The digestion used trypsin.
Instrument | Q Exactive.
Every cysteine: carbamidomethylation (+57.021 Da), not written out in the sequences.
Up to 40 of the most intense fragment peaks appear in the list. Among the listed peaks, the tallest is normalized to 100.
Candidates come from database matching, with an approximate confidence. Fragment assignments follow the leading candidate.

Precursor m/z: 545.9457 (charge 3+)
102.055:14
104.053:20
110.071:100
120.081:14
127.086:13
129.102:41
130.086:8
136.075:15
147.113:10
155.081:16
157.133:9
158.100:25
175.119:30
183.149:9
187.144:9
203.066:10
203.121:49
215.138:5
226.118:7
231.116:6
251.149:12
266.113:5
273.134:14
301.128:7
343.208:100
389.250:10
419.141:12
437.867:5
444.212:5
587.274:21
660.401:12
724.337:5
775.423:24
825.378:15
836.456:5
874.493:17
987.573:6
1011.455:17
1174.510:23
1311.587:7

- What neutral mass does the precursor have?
  Take the m/z, subtract 1.00728, multiply what remains by 3, and you get 1634.815 Da.

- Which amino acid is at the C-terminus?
  Lysine (K).

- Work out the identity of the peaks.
  147.113 is y1, 389.250 is y3, 660.401 is y6, 775.423 is y7, 874.493 is y8, 987.573 is y9, 231.116 is b2, 129.102 is y1-H2O, 130.086 is y1-NH3, 203.121 is a2, 419.141 is int. SDTD, 104.053 is Imm-M

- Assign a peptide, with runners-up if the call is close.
  MVSDTDLVDTAVNKK
Assignment confidence: 99%
Probably co-isolated: KEEGPITLHYWTHEDPAR [z=4] - 175.119 is y1, 343.208 is y3, 587.274 is y5, 724.337 is y6, 825.378 is y7, 1011.455 is y8, 1311.587 is y10